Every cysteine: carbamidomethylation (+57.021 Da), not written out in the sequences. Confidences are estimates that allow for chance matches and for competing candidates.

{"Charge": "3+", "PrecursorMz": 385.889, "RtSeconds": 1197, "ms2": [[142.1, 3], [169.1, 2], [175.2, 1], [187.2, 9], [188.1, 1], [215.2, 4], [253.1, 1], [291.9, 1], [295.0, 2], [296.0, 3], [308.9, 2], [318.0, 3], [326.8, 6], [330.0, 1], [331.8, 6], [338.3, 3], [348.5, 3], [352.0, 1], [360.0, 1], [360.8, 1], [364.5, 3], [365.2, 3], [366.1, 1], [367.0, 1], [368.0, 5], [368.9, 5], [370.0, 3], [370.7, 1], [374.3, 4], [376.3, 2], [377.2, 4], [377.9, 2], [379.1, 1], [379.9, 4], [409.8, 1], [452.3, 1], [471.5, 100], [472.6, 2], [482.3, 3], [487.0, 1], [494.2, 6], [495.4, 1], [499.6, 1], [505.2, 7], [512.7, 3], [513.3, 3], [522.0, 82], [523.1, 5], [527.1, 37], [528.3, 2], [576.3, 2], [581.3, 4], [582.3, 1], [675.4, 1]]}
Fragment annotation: {"187.2": "a2", "215.2": "b2", "331.8": "b6^2", "338.3": "y2", "471.5": "y8^2", "494.2": "y4", "495.4": "y4 13C", "522.0": "y9^2"}
Matches: {"LTGRPHGVYR": 0.75, "ITGRPHGVYR": 0.20}

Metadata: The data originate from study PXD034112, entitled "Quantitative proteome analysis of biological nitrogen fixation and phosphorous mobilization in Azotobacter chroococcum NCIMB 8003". Conditions of this sample: organism: Azotobacter chroococcum; strain: NCIMB 8003; material: cells. Cleavage enzyme: trypsin. Spectra were recorded on Orbitrap Fusion using CID fragmentation. Fragments were measured at unit resolution, so match them within 0.5 m/z.